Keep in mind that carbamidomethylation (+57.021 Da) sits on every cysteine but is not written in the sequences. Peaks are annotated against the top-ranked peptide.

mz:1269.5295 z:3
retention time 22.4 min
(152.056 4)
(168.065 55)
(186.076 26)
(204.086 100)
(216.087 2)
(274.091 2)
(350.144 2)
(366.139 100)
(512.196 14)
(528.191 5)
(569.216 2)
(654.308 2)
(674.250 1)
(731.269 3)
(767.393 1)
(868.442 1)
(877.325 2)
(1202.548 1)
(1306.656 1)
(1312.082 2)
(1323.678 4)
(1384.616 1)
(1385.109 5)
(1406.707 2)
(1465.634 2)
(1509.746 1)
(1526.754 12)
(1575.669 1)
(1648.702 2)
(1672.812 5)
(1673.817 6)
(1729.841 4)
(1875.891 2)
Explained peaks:
y5+ 654.308
y6+ 767.393
y7+ 868.442
oxonium HexNAc-2H2O 168.065
oxonium HexNAc-H2O 186.076
oxonium HexNAc 204.086
oxonium HexHexNAc 366.139
oxonium HexHexNAcFuc 512.196
oxonium Hex2HexNAc 528.191
Y0+ 1323.678
Y1+ 1526.754
Y1+Fuc+ 1672.812
Y2+ 1729.841
Y2+Fuc+ 1875.891
Y1+Fuc+ 13C 1673.817
Proposed sequence: IVNETLYENTK with an N-glycan of about 2483 Da, composition not settled
Certainty: 0.90

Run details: The protease used was trypsin. The technique used to fragment the peptides was HCD.